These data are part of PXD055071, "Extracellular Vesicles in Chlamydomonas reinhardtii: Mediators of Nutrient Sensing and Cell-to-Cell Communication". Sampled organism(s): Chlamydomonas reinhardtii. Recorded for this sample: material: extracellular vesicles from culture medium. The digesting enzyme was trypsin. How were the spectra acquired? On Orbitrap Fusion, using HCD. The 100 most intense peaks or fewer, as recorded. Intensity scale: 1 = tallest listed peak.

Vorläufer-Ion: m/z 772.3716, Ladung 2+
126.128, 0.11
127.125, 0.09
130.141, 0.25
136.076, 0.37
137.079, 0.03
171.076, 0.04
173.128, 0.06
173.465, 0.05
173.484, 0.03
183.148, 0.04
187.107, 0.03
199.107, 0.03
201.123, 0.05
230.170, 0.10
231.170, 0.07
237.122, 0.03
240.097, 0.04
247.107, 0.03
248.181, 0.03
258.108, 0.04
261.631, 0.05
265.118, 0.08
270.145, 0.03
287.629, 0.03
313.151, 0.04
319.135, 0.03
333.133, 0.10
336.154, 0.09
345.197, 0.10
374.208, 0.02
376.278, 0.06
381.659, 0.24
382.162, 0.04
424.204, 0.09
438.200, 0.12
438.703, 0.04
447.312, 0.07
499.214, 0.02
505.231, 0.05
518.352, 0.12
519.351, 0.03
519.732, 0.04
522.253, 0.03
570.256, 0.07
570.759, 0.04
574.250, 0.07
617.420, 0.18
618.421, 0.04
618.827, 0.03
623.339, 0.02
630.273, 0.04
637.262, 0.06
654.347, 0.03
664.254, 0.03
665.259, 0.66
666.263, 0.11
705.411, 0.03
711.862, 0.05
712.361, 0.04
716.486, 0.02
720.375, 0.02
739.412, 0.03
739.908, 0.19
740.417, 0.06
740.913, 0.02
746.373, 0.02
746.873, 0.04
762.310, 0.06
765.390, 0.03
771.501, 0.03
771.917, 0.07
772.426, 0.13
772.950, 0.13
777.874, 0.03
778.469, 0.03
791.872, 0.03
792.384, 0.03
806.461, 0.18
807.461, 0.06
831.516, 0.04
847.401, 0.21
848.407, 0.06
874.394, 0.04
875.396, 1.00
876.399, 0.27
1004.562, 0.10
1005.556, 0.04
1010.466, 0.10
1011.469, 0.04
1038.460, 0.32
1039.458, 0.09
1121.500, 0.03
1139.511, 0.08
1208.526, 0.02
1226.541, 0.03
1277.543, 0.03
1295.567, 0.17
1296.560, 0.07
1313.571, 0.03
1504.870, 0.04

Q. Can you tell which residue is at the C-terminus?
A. Valine [V].

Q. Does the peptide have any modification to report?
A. Yes, report a TMT 6/10/11-plex tag on the N-terminus, deamidation on N1, carbamidomethylation on C2 and carbamidomethylation on C3.

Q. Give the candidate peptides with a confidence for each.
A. (tmt)-N(deam)C(cam)C(cam)PLYTSSLV, very strong, 99%

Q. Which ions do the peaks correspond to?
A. tag reporter (126.128) | tag reporter (127.125) | tag reporter (130.141) | immonium Y (136.076) | immonium Y isotope (137.079) | int(SL-CO) (173.128) | int(SL) (201.123) | cleaved tag (230.170) | y2 (231.170) | int(YT-CO) (237.122) | int(YT-H2O) (247.107) | int(YT) (265.118) | b1 (345.197) | int(PLY) (374.208) | b2 (505.231) | a3 (637.262) | b3 (665.259) | b3 isotope (666.263) | b4 (762.310) | a5 (847.401) | a5 isotope (848.407) | b5 (875.396) | b5 isotope (876.399) | a6 (1010.466) | a6 isotope (1011.469) | b6 (1038.460) | b6 isotope (1039.458) | b7-H2O (1121.500) | b7 (1139.511) | b8-H2O (1208.526) | b8 (1226.541) | b9-H2O (1295.567) | b9-H2O isotope (1296.560) | b9 (1313.571)

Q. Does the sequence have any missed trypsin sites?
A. Missed sites: 0.

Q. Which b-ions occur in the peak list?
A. b1, b2, b3, b4, b5, b6, b7, b8 and b9.